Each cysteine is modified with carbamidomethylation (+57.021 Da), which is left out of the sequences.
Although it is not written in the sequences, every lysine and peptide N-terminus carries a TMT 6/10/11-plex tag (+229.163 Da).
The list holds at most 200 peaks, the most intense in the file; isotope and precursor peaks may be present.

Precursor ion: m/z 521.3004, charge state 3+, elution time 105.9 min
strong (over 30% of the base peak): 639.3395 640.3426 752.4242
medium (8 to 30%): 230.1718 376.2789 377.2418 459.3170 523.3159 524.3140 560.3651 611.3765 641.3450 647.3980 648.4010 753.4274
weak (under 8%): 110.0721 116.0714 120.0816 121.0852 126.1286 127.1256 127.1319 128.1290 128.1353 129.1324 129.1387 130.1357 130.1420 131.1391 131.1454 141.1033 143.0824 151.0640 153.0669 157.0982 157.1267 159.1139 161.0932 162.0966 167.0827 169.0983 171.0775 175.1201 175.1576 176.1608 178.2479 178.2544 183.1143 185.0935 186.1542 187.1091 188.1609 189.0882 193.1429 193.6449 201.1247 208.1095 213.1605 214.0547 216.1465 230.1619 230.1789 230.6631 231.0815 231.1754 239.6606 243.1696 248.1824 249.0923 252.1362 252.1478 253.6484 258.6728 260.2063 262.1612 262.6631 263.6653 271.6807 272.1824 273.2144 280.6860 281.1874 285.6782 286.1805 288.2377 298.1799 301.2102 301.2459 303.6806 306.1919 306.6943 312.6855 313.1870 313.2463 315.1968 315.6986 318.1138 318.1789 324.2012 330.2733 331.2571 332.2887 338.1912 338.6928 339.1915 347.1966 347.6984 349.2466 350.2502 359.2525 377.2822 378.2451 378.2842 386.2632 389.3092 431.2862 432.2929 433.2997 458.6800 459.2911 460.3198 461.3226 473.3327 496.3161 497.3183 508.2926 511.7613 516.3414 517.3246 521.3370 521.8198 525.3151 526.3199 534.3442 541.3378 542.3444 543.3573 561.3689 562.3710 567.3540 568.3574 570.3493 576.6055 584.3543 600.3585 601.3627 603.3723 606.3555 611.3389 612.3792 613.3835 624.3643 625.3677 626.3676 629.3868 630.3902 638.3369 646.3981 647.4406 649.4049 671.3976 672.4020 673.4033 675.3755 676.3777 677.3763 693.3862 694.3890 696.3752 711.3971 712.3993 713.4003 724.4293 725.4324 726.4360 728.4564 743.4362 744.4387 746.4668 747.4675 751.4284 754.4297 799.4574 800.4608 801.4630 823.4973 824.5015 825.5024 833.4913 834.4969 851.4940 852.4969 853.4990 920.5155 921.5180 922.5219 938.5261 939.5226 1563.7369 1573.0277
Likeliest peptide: FFDLVSTM[Oxidation]K
Posterior probability: 99%
Molecular formula: C67[13C]8H118N12[15N]2O19S; Monoisotopic mass: 1560.8627 Da; Mass error: +10.6 ppm; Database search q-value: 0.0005; Taxon: Desulfitobacterium hafniense
Peak labels:
* 120.0816 = imm F
* 121.0852 = imm F M+1
* 126.1286 = reporter
* 127.1256 = reporter
* 127.1319 = reporter
* 128.1290 = reporter
* 128.1353 = reporter
* 129.1324 = reporter
* 129.1387 = reporter
* 130.1357 = reporter
* 130.1420 = reporter
* 131.1391 = reporter
* 131.1454 = reporter
* 159.1139 = int(VS-CO)
* 161.0932 = int(ST-CO)
* 162.0966 = int(ST-CO) M+1
* 169.0983 = int(VS-H2O)
* 171.0775 = int(ST-H2O)
* 187.1091 = int(VS)
* 189.0882 = int(ST)
* 213.1605 = int(LV)
* 230.1619 = y2-CH4SO^2
* 230.1718 = whole tag
* 230.6631 = y2-CH4SO^2 M+1
* 231.0815 = int(TM[Oxidation]-H2O)
* 249.0923 = int(TM[Oxidation])
* 253.6484 = y2-NH3^2
* 262.1612 = y2^2
* 262.6631 = y2^2 M+1
* 280.6860 = y3-CH4SO^2
* 281.1874 = y3-CH4SO^2 M+1
* 303.6806 = y3-H2O^2
* 312.6855 = y3^2
* 313.1870 = y3^2 M+1
* 347.1966 = y4-H2O^2
* 347.6984 = y4-H2O^2 M+1
* 349.2466 = a1
* 350.2502 = a1 M+1
* 359.2525 = y1-NH3
* 376.2789 = y1
* 377.2418 = b1
* 377.2822 = y1 M+1
* 378.2451 = b1 M+1
* 378.2842 = y1 M+2
* 459.3170 = y2-CH4SO
* 460.3198 = y2-CH4SO M+1
* 461.3226 = y2-CH4SO M+2
* 496.3161 = a2
* 497.3183 = a2 M+1
* 523.3159 = y2
* 560.3651 = y3-CH4SO
* 561.3689 = y3-CH4SO M+1
* 562.3710 = y3-CH4SO M+2
* 606.3555 = y3-H2O
* 611.3389 = a3
* 624.3643 = y3
* 625.3677 = y3 M+1
* 626.3676 = y3 M+2
* 639.3395 = b3
* 640.3426 = b3 M+1
* 641.3450 = b3 M+2
* 647.3980 = y4-CH4SO
* 648.4010 = y4-CH4SO M+1
* 649.4049 = y4-CH4SO M+2
* 693.3862 = y4-H2O
* 694.3890 = y4-H2O M+1
* 711.3971 = y4
* 712.3993 = y4 M+1
* 713.4003 = y4 M+2
* 724.4293 = a4
* 725.4324 = a4 M+1
* 726.4360 = a4 M+2
* 746.4668 = y5-CH4SO
* 747.4675 = y5-CH4SO M+1
* 752.4242 = b4
* 753.4274 = b4 M+1
* 754.4297 = b4 M+2
* 823.4973 = a5
* 824.5015 = a5 M+1
* 825.5024 = a5 M+2
* 851.4940 = b5
* 852.4969 = b5 M+1
* 853.4990 = b5 M+2
* 920.5155 = b6-H2O
* 938.5261 = b6
* 939.5226 = b6 M+1

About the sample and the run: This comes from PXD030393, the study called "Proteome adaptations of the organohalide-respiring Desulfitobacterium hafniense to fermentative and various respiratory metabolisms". The sample was prepared from Desulfitobacterium hafniense DCB-2. Recorded for this sample: strain: DCB-2; material: cells; extract: OFF-Gel peptide fraction; fraction: 05. Protease for the digest: trypsin. Run on Orbitrap Fusion Lumos, fragmented with HCD.